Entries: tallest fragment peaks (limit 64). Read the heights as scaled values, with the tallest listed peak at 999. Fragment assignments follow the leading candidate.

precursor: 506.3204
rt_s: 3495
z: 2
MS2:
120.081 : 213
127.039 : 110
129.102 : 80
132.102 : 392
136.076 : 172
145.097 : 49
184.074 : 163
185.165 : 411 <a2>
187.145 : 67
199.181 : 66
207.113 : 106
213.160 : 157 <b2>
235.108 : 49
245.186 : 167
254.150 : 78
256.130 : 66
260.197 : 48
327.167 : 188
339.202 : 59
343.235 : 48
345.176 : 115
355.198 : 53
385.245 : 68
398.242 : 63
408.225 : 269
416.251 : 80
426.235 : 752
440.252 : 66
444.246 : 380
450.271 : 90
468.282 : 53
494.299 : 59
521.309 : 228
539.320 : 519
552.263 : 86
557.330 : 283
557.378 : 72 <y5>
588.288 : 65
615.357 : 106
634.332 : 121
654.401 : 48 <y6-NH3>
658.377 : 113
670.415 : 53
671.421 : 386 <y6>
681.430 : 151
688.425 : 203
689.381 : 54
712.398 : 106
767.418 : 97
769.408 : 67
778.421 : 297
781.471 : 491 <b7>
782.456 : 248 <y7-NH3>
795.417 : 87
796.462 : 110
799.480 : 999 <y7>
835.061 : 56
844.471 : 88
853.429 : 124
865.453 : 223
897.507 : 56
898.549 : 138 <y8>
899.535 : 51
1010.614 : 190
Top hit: IVQNGRLIV
P(correct): 99%
Elemental formula: C45H82N14O12
Calculated mass: 1010.6237 Da
Precursor mass error: +2.6 ppm
Share of listed intensity explained: 28%
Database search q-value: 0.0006
Source protein: E3 ubiquitin-protein ligase RNF4 (RNF4, P78317)
Taxon: Homo sapiens
Neutral mass: 1010.626 Da

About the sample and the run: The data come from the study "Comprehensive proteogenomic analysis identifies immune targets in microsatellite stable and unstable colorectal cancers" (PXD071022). The analysed material came from Homo sapiens. Experimental condition: material: primary tumor tissue (colon); clinical group: gastrointestinal stromal tumor; extract: HLA class I peptides (W6/32 immunoprecipitation). Keep in mind that nobody digested this sample with a protease before measuring it. The mass spectrometer used for acquisition was Orbitrap Ascend.